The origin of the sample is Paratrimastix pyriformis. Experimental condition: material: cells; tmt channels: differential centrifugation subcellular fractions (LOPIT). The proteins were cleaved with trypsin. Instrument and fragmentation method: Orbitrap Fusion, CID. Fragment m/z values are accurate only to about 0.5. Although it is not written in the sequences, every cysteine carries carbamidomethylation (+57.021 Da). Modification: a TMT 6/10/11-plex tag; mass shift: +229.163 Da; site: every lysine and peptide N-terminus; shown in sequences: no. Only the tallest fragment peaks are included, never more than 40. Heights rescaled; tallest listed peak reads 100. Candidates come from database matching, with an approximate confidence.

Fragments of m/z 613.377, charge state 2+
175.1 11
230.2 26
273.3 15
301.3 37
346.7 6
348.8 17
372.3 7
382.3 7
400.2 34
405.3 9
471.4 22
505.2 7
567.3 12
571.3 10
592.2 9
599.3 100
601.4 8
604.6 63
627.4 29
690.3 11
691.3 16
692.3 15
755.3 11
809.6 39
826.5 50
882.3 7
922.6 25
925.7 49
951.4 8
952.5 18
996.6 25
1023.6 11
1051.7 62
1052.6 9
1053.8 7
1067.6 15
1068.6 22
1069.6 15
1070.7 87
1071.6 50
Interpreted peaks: [(175.1, "y_1"), (627.4, "y_5"), (826.5, "y_7"), (925.7, "y_8"), (301.3, "b_1"), (400.2, "b_2"), (471.4, "b_3"), (599.3, "b_4"), (809.6, "b_6"), (922.6, "b_7"), (1051.7, "b_8"), (382.3, "b_2-18"), (273.3, "a_1"), (372.3, "a_2"), (604.6, "prec-18(2+)"), (1052.6, "b_8 isotope")]
Proposed peptides:
#1 AVAQPLLER: 0.99
Calculated mass: 1224.7393 Da
Bond coverage: 7 of 8
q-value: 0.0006
From protein: T-complex protein 1 subunit gamma (PAPYR_254, A0ABQ8UV95)
Location: 109-117
Neutral mass: 1224.739 Da